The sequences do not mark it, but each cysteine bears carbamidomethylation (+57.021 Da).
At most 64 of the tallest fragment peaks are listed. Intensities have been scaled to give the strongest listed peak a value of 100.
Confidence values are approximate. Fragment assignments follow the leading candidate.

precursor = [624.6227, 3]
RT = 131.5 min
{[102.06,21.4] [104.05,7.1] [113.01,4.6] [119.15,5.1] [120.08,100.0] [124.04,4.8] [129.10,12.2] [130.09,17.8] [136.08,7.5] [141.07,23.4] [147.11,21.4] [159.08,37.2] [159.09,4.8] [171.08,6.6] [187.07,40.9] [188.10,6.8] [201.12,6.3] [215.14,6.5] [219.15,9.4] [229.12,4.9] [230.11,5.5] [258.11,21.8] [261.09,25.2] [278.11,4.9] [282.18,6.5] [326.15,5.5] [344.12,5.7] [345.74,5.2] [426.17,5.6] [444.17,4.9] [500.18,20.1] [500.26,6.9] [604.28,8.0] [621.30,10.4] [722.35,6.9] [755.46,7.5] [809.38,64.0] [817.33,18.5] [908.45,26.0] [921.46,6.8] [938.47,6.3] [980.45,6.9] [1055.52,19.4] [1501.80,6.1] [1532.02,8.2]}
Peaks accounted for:
- 147.11: y1
- 621.30: y5
- 722.35: y6
- 809.38: y7
- 908.45: y8
- 1055.52: y9
- 187.07: b2
- 258.11: b3
- 444.17: b5
- 817.33: b8
- 129.10: y1-H2O
- 130.09: y1-NH3
- 604.28: y5-NH3
- 426.17: b5-H2O
- 159.08: a2
- 230.11: a3
- 261.09: int EM
- 102.06: imm. E
- 104.05: imm. M
- 120.08: imm. F
Candidate: GEAGEMELFVSTQNTMK [99%]
PTMs: none; Calculated mass: 1870.8441 Da; Precursor mass error: +1.2 ppm; Order not shown by the fragments: G1-E2, G4-E5, M6-L8, Q13-M16

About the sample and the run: Sample species: Homo sapiens. Conditions of this sample: method: Q Exactive, LC-MS/MS. Proteins were cut into peptides with trypsin. Fragmentation: HCD.